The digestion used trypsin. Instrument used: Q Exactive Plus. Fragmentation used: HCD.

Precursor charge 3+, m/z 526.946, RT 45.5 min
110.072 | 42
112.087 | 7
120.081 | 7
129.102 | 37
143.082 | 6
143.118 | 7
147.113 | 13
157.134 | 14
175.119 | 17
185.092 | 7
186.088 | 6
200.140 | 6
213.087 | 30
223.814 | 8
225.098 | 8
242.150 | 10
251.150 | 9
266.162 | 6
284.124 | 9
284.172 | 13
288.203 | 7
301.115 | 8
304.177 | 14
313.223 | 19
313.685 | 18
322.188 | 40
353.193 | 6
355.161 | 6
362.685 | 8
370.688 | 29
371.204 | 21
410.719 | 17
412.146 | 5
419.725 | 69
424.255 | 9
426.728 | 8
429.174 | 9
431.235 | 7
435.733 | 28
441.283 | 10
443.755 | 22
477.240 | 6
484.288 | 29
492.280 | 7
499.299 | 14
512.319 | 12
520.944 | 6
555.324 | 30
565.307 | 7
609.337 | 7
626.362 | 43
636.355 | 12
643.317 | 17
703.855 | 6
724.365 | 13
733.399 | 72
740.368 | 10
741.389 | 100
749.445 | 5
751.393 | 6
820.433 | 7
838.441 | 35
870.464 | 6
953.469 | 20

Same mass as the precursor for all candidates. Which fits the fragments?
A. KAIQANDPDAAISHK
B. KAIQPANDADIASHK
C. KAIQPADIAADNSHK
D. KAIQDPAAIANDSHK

Candidate A.

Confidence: very strong, 99%
Assigned peaks: 147.113: y1 +K, 284.172: y2 +H, 371.204: y3 +S, 484.288: y4 +I, 555.324: y5 +A, 200.140: b2 +KA, 313.223: b3 +I, 441.283: b4 +Q, 512.319: b5 +A, 626.362: b6 +N, 313.685: b6(2+), 741.389: b7 +D, 838.441: b8 +P, 419.725: b8(2+), 953.469: b9 +D, 477.240: b9(2+), 129.102: y1-H2O, 266.162: y2-H2O, 353.193: y3-H2O, 424.255: b4-NH3, 609.337: b6-NH3, 724.365: b7-NH3, 362.685: b7-NH3(2+), 820.433: b8-H2O, 410.719: b8-H2O(2+), 520.944: precursor-H2O(3+), 143.082: AA internal, 185.092: DP-CO internal, 186.088: AN internal, 213.087: DP internal, 225.098: SH internal, 242.150: IQ internal, 284.124: PDA internal, 301.115: AND internal, 355.161: PDAA internal, 429.174: QAND internal, 110.072: imm(H)